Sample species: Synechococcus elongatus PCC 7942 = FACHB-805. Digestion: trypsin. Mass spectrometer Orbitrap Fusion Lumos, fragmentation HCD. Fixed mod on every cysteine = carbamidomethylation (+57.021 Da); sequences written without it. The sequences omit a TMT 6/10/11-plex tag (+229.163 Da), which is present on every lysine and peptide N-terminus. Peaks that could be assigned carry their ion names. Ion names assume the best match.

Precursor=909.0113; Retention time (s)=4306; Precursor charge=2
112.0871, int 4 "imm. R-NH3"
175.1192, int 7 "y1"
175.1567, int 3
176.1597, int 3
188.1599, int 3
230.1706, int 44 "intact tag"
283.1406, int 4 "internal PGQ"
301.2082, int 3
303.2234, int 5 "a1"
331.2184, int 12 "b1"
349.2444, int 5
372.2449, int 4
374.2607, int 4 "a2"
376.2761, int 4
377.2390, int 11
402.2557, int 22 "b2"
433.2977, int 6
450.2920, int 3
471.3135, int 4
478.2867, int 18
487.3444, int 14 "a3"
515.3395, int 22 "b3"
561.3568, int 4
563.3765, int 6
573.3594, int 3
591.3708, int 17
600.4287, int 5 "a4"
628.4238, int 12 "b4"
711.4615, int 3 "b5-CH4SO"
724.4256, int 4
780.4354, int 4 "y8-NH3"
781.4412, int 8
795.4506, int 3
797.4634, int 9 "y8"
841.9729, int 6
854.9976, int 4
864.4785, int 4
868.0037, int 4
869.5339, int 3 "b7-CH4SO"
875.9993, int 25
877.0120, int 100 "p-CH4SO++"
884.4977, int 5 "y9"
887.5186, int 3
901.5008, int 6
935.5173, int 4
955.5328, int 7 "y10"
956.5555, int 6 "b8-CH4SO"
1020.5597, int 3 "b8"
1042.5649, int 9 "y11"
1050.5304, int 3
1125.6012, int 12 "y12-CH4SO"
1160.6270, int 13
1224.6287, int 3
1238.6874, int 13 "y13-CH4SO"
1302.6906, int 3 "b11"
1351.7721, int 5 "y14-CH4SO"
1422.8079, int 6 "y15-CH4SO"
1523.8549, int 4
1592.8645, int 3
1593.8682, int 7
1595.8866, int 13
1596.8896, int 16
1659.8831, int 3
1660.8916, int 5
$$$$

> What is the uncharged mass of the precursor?
The neutral mass is 1816.008 Da, from (m/z − 1.00728) × 2.

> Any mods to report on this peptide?
Yes: oxidation on M5.

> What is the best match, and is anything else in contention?
TAILM[Oxidation]SASPGQLGGLR - very high, 99%

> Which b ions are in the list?
b1, b2, b3, b4, b8 and b11.

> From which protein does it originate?
NADPH-dependent FMN reductase-like domain-containing protein (Synpcc7942_0543, Q31QU4), residues 113 to 128; number of other genes with the same peptide: 1.

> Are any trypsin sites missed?
None were missed.